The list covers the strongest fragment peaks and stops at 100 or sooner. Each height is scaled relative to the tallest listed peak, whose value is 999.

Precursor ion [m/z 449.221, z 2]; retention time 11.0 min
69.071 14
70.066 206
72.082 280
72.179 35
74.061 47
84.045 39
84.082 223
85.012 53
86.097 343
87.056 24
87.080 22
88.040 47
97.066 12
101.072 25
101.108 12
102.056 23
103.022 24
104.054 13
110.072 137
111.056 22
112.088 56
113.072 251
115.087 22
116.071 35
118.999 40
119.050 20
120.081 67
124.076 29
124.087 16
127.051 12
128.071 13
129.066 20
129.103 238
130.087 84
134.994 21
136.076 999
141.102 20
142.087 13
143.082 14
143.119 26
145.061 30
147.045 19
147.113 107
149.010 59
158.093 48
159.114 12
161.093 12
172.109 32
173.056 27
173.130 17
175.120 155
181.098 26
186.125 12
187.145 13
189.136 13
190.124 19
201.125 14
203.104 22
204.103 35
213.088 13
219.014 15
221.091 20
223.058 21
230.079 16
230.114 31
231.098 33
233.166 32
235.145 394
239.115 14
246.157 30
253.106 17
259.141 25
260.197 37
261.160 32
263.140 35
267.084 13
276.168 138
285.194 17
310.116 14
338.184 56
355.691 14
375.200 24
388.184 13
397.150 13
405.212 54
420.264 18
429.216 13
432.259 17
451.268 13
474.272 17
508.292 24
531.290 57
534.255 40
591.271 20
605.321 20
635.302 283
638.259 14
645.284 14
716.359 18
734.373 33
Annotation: 175.120 is y1, 276.168 is y2, 405.212 is y3, 534.255 is y4, 635.302 is y5, 734.373 is y6, 263.140 is b2, 158.093 is y1-NH3, 259.141 is y2-NH3, 388.184 is y3-NH3, 716.359 is y6-H2O, 235.145 is a2, 173.130 is internal VT-CO, 201.125 is internal VT, 203.104 is internal TE-CO, 213.088 is internal TE-H2O, 231.098 is internal TE, 72.082 is Imm-V, 74.061 is Imm-T, 84.045 is Imm-E-H2O, 102.056 is Imm-E, 112.088 is Imm-R-NH3, 136.076 is Imm-Y
Plausible peptides:
* YVTEETR | 99%
PTMs: none; Molecular formula: C38H60N10O15; Calculated monoisotopic mass: 896.4240 Da; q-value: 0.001; Order not fixed by the main ion series: none

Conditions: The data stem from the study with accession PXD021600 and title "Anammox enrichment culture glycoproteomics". Species listed for the study: Candidatus Kuenenia stuttgartensis and Candidatus Brocadia sapporoensis. Sample conditions: material: enrichment culture biomass. Peptides were generated by digestion with trypsin. The instrument was Q Exactive, and the fragmentation method was HCD.